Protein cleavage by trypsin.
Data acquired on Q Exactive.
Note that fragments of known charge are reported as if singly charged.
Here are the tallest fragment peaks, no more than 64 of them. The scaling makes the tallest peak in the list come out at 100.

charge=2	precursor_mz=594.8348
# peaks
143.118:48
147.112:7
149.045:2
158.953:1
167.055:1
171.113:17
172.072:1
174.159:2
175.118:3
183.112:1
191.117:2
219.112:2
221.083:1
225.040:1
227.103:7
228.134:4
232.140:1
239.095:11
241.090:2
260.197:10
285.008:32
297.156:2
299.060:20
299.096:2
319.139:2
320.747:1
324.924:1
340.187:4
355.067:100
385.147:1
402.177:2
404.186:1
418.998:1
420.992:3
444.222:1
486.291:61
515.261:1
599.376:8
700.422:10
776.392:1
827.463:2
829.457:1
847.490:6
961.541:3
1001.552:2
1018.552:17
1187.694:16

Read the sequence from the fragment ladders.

Taking the precursor at m/z 594.8348 with its charge of 2+, we get a neutral mass of 1187.655 Da.

y ladder as read from the C-terminus, with water plus a proton (19.018) as the base:
y1 147.112: +128.094 = K
y2 260.197: +113.085 = L/I
y4 486.291: +226.094 = a mass that would fit E + P
y5 599.376: +113.085 = L/I
y6 700.422: +101.046 = T
y7 847.490: +147.068 = F
y8 961.541: +114.051 = N
y9 1018.552: +57.011 = G
Step from the final y ion to the whole peptide (MH+): 170.11 = a mass that would fit A + V, or G + L/I

b series (read from the N-terminus; start 1.007, a proton):
b2 171.113: +170.106 = a mass that would fit A + V, or G + L/I
b3 228.134: +57.021 = G

Together the steps give [gap 170.106]GNFTL[gap 226.094]LK, with each open stretch written as its mass. Mass does not tell L from I, so L stands for either.

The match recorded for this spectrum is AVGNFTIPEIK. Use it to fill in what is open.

170.106 = AV (calculated 170.106)
226.094 = PE (calculated 226.095)
Calculated mass 1187.655 Da; observed 1187.655 Da.

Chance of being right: 99%
Ion assignments:
- 143.118: a_2
- 147.112: y_1
- 171.113: b_2
- 172.072: GN internal
- 227.103: PE internal
- 228.134: b_3
- 260.197: y_2
- 319.139: GNF internal
- 340.187: IPE internal
- 486.291: y_4
- 599.376: y_5
- 700.422: y_6
- 847.490: y_7
- 961.541: y_8
- 1018.552: y_9